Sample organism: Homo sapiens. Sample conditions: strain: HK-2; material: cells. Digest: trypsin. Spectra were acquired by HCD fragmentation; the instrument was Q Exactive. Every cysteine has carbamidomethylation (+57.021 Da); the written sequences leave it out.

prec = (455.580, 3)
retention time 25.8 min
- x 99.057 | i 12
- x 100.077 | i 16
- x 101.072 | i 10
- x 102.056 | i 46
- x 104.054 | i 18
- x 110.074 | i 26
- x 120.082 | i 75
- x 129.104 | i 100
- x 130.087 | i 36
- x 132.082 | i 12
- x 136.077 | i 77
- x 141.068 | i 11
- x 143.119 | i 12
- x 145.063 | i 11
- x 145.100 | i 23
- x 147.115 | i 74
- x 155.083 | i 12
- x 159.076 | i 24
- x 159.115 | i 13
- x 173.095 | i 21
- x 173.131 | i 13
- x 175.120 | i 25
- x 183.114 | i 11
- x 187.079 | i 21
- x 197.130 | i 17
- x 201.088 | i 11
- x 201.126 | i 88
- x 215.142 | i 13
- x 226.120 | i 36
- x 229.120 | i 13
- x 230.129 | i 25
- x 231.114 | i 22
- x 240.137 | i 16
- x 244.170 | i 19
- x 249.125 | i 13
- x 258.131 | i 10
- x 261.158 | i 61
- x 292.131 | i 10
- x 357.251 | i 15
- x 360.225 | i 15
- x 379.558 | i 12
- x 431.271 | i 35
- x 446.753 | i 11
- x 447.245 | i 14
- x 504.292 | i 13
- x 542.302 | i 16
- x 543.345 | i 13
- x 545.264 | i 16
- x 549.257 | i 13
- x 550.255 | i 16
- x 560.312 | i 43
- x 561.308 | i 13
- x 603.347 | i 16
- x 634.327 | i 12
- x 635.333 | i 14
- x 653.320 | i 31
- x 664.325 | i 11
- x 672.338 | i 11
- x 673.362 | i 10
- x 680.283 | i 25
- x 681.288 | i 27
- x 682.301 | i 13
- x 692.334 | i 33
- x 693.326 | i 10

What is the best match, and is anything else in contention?
ATEKDFLEAVNK
Confidence: 0.99
Other contenders: none close

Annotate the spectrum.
[(102.06, "immonium E"), (120.08, "immonium F"), (129.10, "y1-H2O"), (130.09, "y1-NH3"), (145.10, "a2"), (147.12, "y1"), (155.08, "b2-H2O"), (173.10, "b2"), (261.16, "y2"), (360.23, "y3"), (431.27, "y4"), (504.29, "int(KDFL)"), (542.30, "y5-H2O"), (545.26, "b5"), (560.31, "y5"), (692.33, "b6")]

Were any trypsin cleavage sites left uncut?
The missed-cleavage count is 1, with no cut after K4.

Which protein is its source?
26S proteasome regulatory subunit 7 (PSMC2, P35998), residues 404 to 415.

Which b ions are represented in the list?
b2, b5 and b6.